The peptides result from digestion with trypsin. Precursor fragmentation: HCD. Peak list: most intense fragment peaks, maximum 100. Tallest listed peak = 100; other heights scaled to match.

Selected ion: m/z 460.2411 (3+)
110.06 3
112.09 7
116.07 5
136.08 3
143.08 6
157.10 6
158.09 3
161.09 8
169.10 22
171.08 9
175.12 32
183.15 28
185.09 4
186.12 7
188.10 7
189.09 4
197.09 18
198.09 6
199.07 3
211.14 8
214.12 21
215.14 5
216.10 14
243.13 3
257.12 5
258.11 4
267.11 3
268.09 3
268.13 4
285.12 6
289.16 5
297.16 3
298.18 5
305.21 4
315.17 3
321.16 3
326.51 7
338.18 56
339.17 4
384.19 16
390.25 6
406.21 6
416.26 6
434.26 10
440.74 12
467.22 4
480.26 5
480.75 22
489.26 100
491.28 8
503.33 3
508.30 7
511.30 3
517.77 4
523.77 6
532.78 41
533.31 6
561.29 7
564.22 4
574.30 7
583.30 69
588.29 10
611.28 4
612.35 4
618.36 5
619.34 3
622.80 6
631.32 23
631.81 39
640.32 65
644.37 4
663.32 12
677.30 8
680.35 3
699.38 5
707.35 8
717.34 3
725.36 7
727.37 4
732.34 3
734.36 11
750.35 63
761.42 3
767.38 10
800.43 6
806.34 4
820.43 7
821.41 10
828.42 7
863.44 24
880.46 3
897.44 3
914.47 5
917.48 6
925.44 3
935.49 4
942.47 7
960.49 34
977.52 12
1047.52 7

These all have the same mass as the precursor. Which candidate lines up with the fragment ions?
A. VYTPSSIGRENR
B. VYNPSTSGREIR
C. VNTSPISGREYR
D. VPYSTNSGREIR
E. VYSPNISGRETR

Which one? C, VNTSPISGREYR. The matched b and y ions number 5 for A, 2 for B, 15 for C, 2 for D and 2 for E.

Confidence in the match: secure
Fragment annotation:
m/z 112.09: imm. R-NH3
m/z 136.08: imm. Y
m/z 157.10: internal SP-CO
m/z 158.09: y1-NH3
m/z 161.09: internal TS-CO
m/z 171.08: internal TS-H2O
m/z 175.12: y1
m/z 183.15: internal PI-CO
m/z 185.09: internal SP
m/z 186.12: a2
m/z 188.10: internal NT-CO
m/z 189.09: internal TS
m/z 197.09: b2-NH3
m/z 198.09: internal NT-H2O
m/z 211.14: internal PI
m/z 214.12: b2
m/z 216.10: internal NT
m/z 297.16: b3-H2O
m/z 298.18: internal SPI
m/z 315.17: b3
m/z 321.16: y2-NH3
m/z 338.18: y2
m/z 384.19: y6 2+
m/z 440.74: y7 2+
m/z 467.22: y3
m/z 480.26: y8-H2O 2+
m/z 480.75: y8-NH3 2+
m/z 489.26: y8 2+
m/z 511.30: internal PISGR
m/z 523.77: y9-H2O 2+
m/z 532.78: y9 2+
m/z 574.30: y10-H2O 2+
m/z 583.30: y10 2+
m/z 631.32: y11-H2O 2+
m/z 631.81: y11-NH3 2+
m/z 640.32: y11 2+
m/z 663.32: y5-NH3
m/z 680.35: y5
m/z 750.35: y6-NH3
m/z 767.38: y6
m/z 863.44: y7-NH3
m/z 880.46: y7
m/z 960.49: y8-NH3
m/z 977.52: y8
m/z 1047.52: y9-NH3